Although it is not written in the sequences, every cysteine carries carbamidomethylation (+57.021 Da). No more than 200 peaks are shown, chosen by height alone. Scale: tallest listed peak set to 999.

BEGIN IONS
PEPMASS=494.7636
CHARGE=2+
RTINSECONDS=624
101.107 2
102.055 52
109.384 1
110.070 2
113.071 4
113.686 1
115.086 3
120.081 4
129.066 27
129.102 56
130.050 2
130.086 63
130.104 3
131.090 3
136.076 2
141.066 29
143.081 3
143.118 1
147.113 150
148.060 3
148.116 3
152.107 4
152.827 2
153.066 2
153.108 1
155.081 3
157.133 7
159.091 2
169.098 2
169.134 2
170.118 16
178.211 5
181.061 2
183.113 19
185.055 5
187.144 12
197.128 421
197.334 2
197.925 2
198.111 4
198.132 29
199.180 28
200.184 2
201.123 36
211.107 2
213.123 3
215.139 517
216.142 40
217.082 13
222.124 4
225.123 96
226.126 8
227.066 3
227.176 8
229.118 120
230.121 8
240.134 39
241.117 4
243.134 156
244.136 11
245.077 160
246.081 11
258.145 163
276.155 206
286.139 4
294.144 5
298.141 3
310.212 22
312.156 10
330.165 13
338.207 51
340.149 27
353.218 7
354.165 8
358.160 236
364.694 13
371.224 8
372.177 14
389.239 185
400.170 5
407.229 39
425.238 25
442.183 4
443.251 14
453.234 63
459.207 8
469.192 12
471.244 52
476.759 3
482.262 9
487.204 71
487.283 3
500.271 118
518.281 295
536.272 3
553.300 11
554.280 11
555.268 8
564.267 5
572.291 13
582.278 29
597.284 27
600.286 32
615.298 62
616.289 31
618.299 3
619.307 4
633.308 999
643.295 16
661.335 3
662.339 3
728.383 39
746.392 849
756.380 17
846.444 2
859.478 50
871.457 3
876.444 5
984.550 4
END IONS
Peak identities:
ion	m/z
immonium K	101.11
a1	102.06
y1-H2O	129.10
y1-NH3	130.09
y1-H2O 13C	130.10
y1-NH3 13C	131.09
y1	147.11
y1 13C	148.12
internal LD-CO	201.12
a2	215.14
a2 13C	216.14
b2-H2O	225.12
b2-H2O 13C	226.13
internal LD	229.12
internal LD 13C	230.12
b2	243.13
b2 13C	244.14
y2-H2O	258.15
y2	276.16
a3	330.17
b3-H2O	340.15
internal EIE-H2O	354.17
b3	358.16
y6-H2O²⁺	364.69
internal EIE	372.18
y3	389.24
a4	443.25
b4-H2O	453.23
b4	471.24
y4-H2O	500.27
y4	518.28
a5	572.29
b5-H2O	582.28
b5	600.29
y6-H2O	728.38
y6	746.39
y7	859.48
Interpretation: ELDLEIEK
Probability: 99%
Alternatives: none found
Mass error: +0.2 ppm; Measured neutral mass: 987.513 Da; Order not fixed by the main ion series: none

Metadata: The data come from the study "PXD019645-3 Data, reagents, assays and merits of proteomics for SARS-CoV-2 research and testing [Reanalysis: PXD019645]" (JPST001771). The sample: material: cells. For digestion, trypsin was used. Note that the instrument was Orbitrap Fusion Lumos.